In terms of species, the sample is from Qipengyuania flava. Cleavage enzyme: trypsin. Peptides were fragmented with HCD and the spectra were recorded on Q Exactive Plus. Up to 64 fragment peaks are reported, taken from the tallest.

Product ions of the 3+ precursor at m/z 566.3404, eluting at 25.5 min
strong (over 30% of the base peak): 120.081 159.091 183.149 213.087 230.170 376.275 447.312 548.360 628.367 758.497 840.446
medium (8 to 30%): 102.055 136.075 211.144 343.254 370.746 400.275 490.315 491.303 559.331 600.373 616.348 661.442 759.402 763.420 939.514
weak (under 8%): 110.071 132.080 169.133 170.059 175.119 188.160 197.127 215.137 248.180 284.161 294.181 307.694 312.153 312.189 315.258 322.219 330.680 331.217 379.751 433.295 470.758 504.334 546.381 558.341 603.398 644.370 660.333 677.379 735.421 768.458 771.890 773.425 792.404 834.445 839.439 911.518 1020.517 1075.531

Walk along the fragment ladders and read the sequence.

The precursor m/z of 566.3404 at charge 3+ translates to a neutral mass of 1695.999 Da.

y series | from C-terminus | start H2O + H+ (19.018):
y1 376.275: +357.257 = K(+229.16)
y2 447.312: +71.037 = A
y3 548.360: +101.048 = T
y4 661.442: +113.082 = L/I
y5 758.497: +97.055 = P
Delta (MH+ - last y): 938.51 = residues left unassigned

b series, N-terminal end first, starting from the mass of a proton (1.007):
b1 343.254: +342.247 = L/I with the terminal +229.16
b2 400.275: +57.021 = G
b4 628.367: +228.092 = a gap consistent with D + L/I, or E + V, or M + P, or N + N
b6 840.446: +212.079 = a gap consistent with D + P
b7 939.514: +99.068 = V

These steps get as far as [TMT6plex]-LG[228.092 Da][212.079 Da]VPLTAK[TMT6plex], leaving the gaps open. Any L could be I.

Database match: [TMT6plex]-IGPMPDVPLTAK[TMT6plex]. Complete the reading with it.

Gap 228.092 -> PM (228.093)
Gap 212.079 -> PD (212.080)
Its calculated mass is 1696.000 Da, and the precursor gives 1695.999.

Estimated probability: 99%
Peak annotations: [(169.133, "internal VP-CO"), (183.149, "internal PL-CO"), (197.127, "internal VP"), (211.144, "internal PL"), (213.087, "internal PD"), (215.137, "internal LT"), (230.170, "intact tag"), (294.181, "internal PLT-H2O"), (312.153, "internal PDV"), (312.189, "internal PLT"), (315.258, "a1"), (322.219, "y4-H2O^2+"), (343.254, "b1"), (370.746, "y5-H2O^2+"), (376.275, "y1"), (379.751, "y5^2+"), (400.275, "b2"), (447.312, "y2"), (548.360, "y3"), (600.373, "a4"), (628.367, "b4"), (661.442, "y4"), (758.497, "y5"), (840.446, "b6"), (911.518, "a7"), (939.514, "b7")]